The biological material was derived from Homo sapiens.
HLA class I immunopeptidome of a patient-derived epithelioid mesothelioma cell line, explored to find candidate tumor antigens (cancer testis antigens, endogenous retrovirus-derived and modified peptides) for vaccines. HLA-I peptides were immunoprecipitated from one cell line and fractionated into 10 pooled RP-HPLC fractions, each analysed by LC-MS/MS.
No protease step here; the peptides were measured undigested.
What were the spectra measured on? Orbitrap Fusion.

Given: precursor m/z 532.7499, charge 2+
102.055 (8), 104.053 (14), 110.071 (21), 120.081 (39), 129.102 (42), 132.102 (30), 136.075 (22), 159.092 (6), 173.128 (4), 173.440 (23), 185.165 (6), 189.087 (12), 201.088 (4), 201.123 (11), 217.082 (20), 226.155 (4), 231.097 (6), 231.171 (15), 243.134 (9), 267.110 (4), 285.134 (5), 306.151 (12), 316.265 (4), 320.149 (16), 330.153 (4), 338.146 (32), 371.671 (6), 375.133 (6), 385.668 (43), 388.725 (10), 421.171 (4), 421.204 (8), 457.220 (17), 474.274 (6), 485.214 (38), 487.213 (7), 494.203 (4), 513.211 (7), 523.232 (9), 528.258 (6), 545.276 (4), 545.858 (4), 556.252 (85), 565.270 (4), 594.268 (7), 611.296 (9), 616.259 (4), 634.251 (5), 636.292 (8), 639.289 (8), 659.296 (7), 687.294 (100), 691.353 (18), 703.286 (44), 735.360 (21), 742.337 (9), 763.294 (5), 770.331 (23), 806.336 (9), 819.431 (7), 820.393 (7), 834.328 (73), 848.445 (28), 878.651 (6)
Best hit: AEHFAMM[Oxidation]VI
Certainty: 0.60
Alternatives: AEHFAM[Oxidation]MVI [0.35]
Source protein: Tetratricopeptide repeat protein 7A (TTC7A, Q9ULT0)
Precursor neutral mass: 1063.485 Da
Peaks accounted for, taking the likeliest candidate: immonium E = 102.06, immonium M = 104.05, immonium H = 110.07, immonium F = 120.08, y1 = 132.10, b2 = 201.09, y2 = 231.17, internal-EH = 267.11, internal-HF = 285.13, b3 = 338.15, a4 = 457.22, b4 = 485.21, internal-HFAM = 487.21, a5 = 528.26, b5 = 556.25, a6 = 659.30, b6 = 687.29, b7-CH4SO = 770.33, a7 = 806.34, b7 = 834.33